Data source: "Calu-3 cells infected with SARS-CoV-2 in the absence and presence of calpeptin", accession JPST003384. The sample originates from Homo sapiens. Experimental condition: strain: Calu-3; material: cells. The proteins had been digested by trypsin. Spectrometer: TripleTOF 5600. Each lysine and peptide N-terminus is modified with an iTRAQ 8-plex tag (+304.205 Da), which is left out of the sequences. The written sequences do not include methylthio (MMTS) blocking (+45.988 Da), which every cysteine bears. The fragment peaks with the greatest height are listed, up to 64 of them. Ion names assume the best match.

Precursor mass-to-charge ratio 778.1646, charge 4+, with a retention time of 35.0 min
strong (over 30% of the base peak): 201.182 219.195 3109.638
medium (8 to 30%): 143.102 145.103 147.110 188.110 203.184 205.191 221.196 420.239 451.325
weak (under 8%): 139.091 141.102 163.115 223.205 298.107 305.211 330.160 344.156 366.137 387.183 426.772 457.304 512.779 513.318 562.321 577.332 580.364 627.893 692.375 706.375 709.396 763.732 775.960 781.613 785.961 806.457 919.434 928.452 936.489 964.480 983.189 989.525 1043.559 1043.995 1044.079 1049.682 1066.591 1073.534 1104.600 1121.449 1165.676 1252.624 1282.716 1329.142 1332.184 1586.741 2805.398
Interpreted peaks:
305.211: whole tag
420.239: b1+
426.772: b2++
451.325: y1+
580.364: y2+
627.893: y5++
692.375: y3-NH3+
706.375: b7++
709.396: y3+
919.434: b11-H2O++
928.452: b11++
3109.638: parent+
Peptide call: DKGDEEEEGEEKLEEK
How sure: fairly confident, 90%
Formula: C104[13C]28H217N31[15N]4O49
Backbone bonds with an ion: 7 of 15
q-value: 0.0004
Protein's organism: Homo sapiens
Observed mass: 3108.629 Da
Order not shown by the fragments: G3-E7, E8-E11, K12-L13